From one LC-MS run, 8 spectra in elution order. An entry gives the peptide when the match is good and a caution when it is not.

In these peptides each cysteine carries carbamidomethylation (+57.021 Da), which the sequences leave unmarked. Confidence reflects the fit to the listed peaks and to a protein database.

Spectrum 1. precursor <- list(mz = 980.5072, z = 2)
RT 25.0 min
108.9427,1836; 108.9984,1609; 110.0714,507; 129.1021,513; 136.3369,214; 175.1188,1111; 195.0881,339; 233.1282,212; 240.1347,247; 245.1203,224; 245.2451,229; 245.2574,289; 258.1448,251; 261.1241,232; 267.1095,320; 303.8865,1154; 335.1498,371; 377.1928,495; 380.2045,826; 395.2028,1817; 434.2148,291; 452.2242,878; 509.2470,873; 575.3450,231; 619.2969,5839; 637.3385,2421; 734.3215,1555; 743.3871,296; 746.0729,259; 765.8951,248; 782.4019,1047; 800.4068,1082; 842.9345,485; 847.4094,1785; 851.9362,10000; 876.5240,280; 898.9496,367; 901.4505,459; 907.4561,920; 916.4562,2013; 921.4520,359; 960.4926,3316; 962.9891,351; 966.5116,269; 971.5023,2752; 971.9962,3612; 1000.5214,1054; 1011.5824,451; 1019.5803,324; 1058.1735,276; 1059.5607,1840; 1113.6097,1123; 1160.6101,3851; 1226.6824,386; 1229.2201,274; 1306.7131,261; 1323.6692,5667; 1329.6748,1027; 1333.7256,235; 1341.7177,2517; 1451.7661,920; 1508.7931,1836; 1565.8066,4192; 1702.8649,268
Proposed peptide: KEHGGKYTVILDNAVCR
Confidence: 99%
PTMs: only the fixed ones
Theoretical neutral mass: 1958.9996 Da
Intensity explained: 85%
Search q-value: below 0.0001
Order not shown by the fragments: N13-A14
Marked peaks:
175.1188 → y1
335.1498 → y2
434.2148 → y3
619.2969 → y5
734.3215 → y6
847.4094 → y7
960.4926 → y8
1059.5607 → y9
1160.6101 → y10
1323.6692 → y11
1451.7661 → y12
1508.7931 → y13
1565.8066 → y14
1702.8649 → y15
851.9362 → y15 2+
916.4562 → y16 2+
258.1448 → b2
395.2028 → b3
452.2242 → b4
509.2470 → b5
637.3385 → b6
800.4068 → b7
901.4505 → b8
1000.5214 → b9
1113.6097 → b10
1226.6824 → b11
1341.7177 → b12
842.9345 → y15-H2O 2+
907.4561 → y16-H2O 2+
240.1347 → b2-H2O
377.1928 → b3-H2O
782.4019 → b7-H2O
971.5023 → precursor-H2O 2+
971.9962 → precursor-NH3 2+
195.0881 → internal HG
267.1095 → internal EH
380.2045 → internal HGGK
110.0714 → Imm-H

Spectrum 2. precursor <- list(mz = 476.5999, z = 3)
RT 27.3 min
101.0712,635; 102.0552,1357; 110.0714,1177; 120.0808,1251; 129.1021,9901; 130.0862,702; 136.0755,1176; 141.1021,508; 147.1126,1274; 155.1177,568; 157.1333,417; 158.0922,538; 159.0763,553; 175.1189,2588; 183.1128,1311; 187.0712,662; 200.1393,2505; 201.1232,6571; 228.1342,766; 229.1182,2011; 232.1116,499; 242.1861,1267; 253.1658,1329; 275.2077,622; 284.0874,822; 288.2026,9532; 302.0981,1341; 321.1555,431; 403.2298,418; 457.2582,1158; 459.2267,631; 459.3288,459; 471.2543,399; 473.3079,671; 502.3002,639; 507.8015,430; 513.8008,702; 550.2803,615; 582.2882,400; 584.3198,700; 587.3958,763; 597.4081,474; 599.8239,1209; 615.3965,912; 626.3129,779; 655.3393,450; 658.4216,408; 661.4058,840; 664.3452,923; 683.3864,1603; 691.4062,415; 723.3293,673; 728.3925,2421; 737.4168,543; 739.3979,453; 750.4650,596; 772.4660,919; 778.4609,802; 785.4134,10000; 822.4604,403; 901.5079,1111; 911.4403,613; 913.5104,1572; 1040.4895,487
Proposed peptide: NLDALENAQAIKK
Confidence: 90%
PTMs: none
Theoretical neutral mass: 1426.7780 Da
Intensity explained: 24%
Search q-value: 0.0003
Order not shown by the fragments: N1-L2, D3-A4, A8-Q9, A10-I11
Marked peaks:
147.1126 → y1
275.2077 → y2
459.3288 → y4
658.4216 → y6
772.4660 → y7
901.5079 → y8
507.8015 → y9 2+
228.1342 → b2
129.1021 → y1-H2O
130.0862 → y1-NH3
200.1393 → a2
101.0712 → Imm-Q
102.0552 → Imm-E
Likely interfering peptide: VEGDLKGPEVDIR/3 at m/z 476.26, with y1 175.1189, b2 229.1182, y2 288.2026, y3 403.2298, y4 502.3002, y6 728.3925, y7 785.4134, y8 913.5104

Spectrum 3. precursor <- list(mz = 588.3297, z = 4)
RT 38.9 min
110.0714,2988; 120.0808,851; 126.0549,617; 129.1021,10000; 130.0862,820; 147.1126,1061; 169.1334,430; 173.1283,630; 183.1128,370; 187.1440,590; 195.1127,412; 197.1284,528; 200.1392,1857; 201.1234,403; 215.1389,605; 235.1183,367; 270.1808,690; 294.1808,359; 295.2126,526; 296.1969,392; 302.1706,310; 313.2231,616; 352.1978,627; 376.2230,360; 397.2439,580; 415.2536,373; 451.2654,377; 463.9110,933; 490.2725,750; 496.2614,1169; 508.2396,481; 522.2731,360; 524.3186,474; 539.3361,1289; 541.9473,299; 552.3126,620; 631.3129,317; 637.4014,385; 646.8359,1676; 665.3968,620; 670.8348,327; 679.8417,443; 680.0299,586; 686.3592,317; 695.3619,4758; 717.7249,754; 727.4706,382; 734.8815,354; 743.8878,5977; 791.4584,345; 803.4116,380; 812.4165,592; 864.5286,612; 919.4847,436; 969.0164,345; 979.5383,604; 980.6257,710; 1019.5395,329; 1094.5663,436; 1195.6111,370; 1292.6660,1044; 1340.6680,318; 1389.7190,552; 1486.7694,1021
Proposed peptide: AKLTVTLHPPPTDSTLRPMFK
Confidence: 99%
PTMs: none
Theoretical neutral mass: 2349.2879 Da
Intensity explained: 87%
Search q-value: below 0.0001
Order not shown by the fragments: A1-K2, T6-L7, S14-T15, L16-R17, P18-M19
Marked peaks:
147.1126 → y1
294.1808 → y2
522.2731 → y4
791.4584 → y6
979.5383 → y8
490.2725 → y8 2+
1094.5663 → y9
1195.6111 → y10
1292.6660 → y11
646.8359 → y11 2+
1389.7190 → y12
695.3619 → y12 2+
463.9110 → y12 3+
1486.7694 → y13
743.8878 → y13 2+
496.2614 → y13 3+
812.4165 → y14 2+
541.9473 → y14 3+
919.4847 → y16 2+
969.0164 → y17 2+
1019.5395 → y18 2+
680.0299 → y18 3+
717.7249 → y19 3+
200.1392 → b2
313.2231 → b3
727.4706 → b7
864.5286 → b8
129.1021 → y1-H2O
130.0862 → y1-NH3
686.3592 → y12-H2O 2+
734.8815 → y13-H2O 2+
803.4116 → y14-H2O 2+
183.1128 → b2-NH3
295.2126 → b3-H2O
296.1969 → b3-NH3
397.2439 → b4-NH3
173.1283 → internal TV-CO
187.1440 → internal LT-CO
195.1127 → internal PP
197.1284 → internal LT-H2O
201.1234 → internal TV
215.1389 → internal LT
235.1183 → internal HP
302.1706 → internal TVT
352.1978 → internal TLH
415.2536 → internal LTVT
451.2654 → internal VTLH
508.2396 → internal PPPTD
110.0714 → Imm-H
120.0808 → Imm-F

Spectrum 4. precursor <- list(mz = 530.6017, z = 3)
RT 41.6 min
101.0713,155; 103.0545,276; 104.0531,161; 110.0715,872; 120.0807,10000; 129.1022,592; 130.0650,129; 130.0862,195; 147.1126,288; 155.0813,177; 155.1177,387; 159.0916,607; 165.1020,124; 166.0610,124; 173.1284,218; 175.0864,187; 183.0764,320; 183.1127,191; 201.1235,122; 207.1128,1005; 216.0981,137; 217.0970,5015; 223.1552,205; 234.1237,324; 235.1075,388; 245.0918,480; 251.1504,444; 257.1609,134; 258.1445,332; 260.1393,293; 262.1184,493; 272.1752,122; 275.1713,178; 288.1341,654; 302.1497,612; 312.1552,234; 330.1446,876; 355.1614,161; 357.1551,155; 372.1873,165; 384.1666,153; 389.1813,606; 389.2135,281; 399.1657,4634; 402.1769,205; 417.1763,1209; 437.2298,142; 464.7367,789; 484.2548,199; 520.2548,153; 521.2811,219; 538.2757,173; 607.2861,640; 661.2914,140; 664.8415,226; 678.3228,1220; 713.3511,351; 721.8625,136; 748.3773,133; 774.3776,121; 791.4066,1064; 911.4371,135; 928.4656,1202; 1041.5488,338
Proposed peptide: FNTWIHLASMNQK
Confidence: 99%
PTMs: none
Theoretical neutral mass: 1588.7820 Da
Intensity explained: 57%
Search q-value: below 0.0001
Order not shown by the fragments: T3-W4
Marked peaks:
147.1126 → y1
275.1713 → y2
389.2135 → y3
520.2548 → y4
607.2861 → y5
678.3228 → y6
791.4066 → y7
928.4656 → y8
464.7367 → y8 2+
1041.5488 → y9
521.2811 → y9 2+
664.8415 → y11 2+
721.8625 → y12 2+
262.1184 → b2
129.1022 → y1-H2O
130.0862 → y1-NH3
257.1609 → y2-H2O
258.1445 → y2-NH3
372.1873 → y3-NH3
661.2914 → y6-NH3
774.3776 → y7-NH3
911.4371 → y8-NH3
245.0918 → b2-NH3
234.1237 → a2
216.0981 → internal NT
223.1552 → internal IH-CO
251.1504 → internal IH
260.1393 → internal TW-CO
288.1341 → internal TW
384.1666 → internal NTW-H2O
402.1769 → internal NTW
437.2298 → internal WIH
538.2757 → internal TWIH
101.0713 → Imm-Q
104.0531 → Imm-M
110.0715 → Imm-H
120.0807 → Imm-F
159.0916 → Imm-W

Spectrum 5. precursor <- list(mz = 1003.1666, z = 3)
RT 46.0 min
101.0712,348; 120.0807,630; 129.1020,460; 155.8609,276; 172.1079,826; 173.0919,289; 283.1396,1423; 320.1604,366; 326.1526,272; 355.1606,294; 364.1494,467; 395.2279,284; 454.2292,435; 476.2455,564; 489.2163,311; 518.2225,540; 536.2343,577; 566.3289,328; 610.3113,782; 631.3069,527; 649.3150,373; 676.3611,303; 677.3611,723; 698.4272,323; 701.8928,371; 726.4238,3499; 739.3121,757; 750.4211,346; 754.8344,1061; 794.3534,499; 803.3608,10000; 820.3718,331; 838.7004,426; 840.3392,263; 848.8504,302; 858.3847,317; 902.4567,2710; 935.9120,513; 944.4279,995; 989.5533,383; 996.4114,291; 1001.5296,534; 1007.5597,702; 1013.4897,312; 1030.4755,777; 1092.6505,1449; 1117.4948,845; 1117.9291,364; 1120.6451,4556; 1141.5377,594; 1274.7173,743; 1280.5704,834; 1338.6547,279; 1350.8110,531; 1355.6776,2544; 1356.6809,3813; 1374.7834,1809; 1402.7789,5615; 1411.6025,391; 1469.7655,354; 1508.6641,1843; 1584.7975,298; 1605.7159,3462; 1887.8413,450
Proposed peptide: VRLQTQPPSLPGQPPMYSGTFDCFRK
Confidence: 90%
PTMs: only the fixed ones
Theoretical neutral mass: 3006.4844 Da
Intensity explained: 69%
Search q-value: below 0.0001
Order not shown by the fragments: V1-Q6, P7-S9, P11-G12, Y17-S18, G19-D22, C23-K26
Marked peaks:
610.3113 → y4
1030.4755 → y8
1280.5704 → y10
1411.6025 → y11
1508.6641 → y12
754.8344 → y12 2+
1605.7159 → y13
803.3608 → y13 2+
1887.8413 → y16
944.4279 → y16 2+
1141.5377 → y20 2+
726.4238 → b6
1007.5597 → b9
1120.6451 → b10
1274.7173 → b12
1402.7789 → b13
701.8928 → b13 2+
750.4211 → b14 2+
129.1020 → y1-H2O
794.3534 → y13-H2O 2+
858.3847 → y14-H2O 2+
935.9120 → y16-NH3 2+
120.0807 → b2-NH3 2+
989.5533 → b9-H2O
698.4272 → a6
1092.6505 → a10
1374.7834 → a13
283.1396 → internal PGQ
326.1526 → internal PPM
364.1494 → internal TFD
395.2279 → internal PPSL
489.2163 → internal PPMY
101.0712 → Imm-Q

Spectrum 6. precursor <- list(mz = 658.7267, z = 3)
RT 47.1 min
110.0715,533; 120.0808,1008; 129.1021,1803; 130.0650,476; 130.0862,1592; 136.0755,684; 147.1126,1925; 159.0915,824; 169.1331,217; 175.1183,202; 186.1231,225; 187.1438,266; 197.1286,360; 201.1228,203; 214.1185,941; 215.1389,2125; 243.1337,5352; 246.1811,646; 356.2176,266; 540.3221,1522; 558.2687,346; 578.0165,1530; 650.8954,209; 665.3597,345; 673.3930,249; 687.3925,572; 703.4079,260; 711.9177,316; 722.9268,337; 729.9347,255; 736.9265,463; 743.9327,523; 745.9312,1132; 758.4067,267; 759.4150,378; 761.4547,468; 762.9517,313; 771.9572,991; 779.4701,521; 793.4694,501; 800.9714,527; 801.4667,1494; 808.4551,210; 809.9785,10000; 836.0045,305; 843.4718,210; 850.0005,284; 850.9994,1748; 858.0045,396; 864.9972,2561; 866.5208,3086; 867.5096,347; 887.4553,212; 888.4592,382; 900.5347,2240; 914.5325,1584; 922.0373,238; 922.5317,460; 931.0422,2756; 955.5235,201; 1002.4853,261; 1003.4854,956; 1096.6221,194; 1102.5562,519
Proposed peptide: IEIPVIGRPRPNISWVK
Confidence: 99%
PTMs: none
Theoretical neutral mass: 1973.1575 Da
Intensity explained: 71%
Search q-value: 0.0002
Order not shown by the fragments: I6-R8, P9-R10, P11-S14
Marked peaks:
147.1126 → y1
246.1811 → y2
843.4718 → y7
1096.6221 → y9
711.9177 → y12 2+
761.4547 → y13 2+
809.9785 → y14 2+
540.3221 → y14 3+
866.5208 → y15 2+
578.0165 → y15 3+
931.0422 → y16 2+
243.1337 → b2
356.2176 → b3
771.9572 → b14 2+
864.9972 → b15 2+
914.5325 → b16 2+
129.1021 → y1-H2O
130.0862 → y1-NH3
703.4079 → y12-NH3 2+
800.9714 → y14-H2O 2+
801.4667 → y14-NH3 2+
858.0045 → y15-NH3 2+
922.0373 → y16-H2O 2+
922.5317 → y16-NH3 2+
762.9517 → b14-H2O 2+
215.1389 → a2
169.1331 → internal PV-CO
197.1286 → internal PV
201.1228 → internal IS
159.0915 → Imm-W

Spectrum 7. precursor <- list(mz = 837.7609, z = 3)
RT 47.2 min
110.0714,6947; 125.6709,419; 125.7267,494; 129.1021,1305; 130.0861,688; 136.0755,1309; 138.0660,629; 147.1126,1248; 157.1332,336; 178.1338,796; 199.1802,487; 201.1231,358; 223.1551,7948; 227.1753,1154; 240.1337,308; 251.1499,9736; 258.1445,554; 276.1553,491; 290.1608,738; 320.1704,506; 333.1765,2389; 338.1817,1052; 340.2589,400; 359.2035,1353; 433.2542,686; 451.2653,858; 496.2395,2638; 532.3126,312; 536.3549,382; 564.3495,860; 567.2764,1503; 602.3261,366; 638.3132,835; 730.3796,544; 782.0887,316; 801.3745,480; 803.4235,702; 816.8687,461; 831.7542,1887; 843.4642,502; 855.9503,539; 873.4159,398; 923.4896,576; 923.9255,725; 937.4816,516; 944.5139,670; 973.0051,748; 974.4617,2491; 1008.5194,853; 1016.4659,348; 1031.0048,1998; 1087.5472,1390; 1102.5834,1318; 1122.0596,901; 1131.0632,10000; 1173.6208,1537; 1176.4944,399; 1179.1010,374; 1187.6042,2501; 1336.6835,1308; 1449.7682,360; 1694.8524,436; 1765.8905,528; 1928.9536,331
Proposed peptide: HLSLLTTLSNRVCSQYAAYGEK
Confidence: 99%
PTMs: only the fixed ones
Theoretical neutral mass: 2510.2588 Da
Intensity explained: 80%
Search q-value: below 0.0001
Order not shown by the fragments: S9-V12, S14-Q15
Marked peaks:
147.1126 → y1
276.1553 → y2
333.1765 → y3
496.2395 → y4
567.2764 → y5
638.3132 → y6
801.3745 → y7
1016.4659 → y9
1176.4944 → y10
816.8687 → y14 2+
873.4159 → y15 2+
974.4617 → y17 2+
1031.0048 → y18 2+
1087.5472 → y19 2+
1131.0632 → y20 2+
1187.6042 → y21 2+
251.1499 → b2
338.1817 → b3
451.2653 → b4
564.3495 → b5
855.9503 → b15 2+
937.4816 → b16 2+
973.0051 → b17 2+
1008.5194 → b18 2+
129.1021 → y1-H2O
130.0861 → y1-NH3
258.1445 → y2-H2O
1122.0596 → y20-H2O 2+
1179.1010 → y21-NH3 2+
320.1704 → b3-H2O
433.2542 → b4-H2O
223.1551 → a2
536.3549 → a5
831.7542 → precursor-H2O 3+
201.1231 → internal LS
110.0714 → Imm-H
136.0755 → Imm-Y
Likely interfering peptide: LLIYAASTLQSGVPSR/2 at m/z 838.47, with b2 227.1753, b3 340.2589, y3 359.2035, y6 602.3261, y7 730.3796, y8 843.4642, y9 944.5139, y11 1102.5834, y12 1173.6208, y13 1336.6835, y14 1449.7682

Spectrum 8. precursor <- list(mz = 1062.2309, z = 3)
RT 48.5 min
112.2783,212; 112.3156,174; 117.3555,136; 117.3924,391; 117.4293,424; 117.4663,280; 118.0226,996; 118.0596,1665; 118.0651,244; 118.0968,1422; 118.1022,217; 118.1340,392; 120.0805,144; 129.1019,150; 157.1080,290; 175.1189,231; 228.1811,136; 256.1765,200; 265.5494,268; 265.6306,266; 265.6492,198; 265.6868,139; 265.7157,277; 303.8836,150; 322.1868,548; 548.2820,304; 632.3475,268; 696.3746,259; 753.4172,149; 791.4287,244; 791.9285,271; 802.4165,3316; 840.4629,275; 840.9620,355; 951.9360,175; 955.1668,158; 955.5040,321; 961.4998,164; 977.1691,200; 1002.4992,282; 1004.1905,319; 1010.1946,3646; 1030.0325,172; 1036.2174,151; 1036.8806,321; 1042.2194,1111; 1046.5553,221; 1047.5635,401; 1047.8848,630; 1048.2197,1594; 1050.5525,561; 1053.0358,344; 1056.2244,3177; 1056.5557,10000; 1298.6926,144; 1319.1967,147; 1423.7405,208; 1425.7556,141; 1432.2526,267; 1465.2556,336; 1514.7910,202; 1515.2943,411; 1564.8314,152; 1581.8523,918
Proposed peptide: none found

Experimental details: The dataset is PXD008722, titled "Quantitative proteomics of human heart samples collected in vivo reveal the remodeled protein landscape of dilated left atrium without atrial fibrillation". organism=Homo sapiens. Recorded for this sample: material: right atrium biopsy; clinical group: mitral valve regurgitation; fraction: 6. The digesting enzyme was trypsin. MS instrument: Q Exactive | fragmentation: HCD.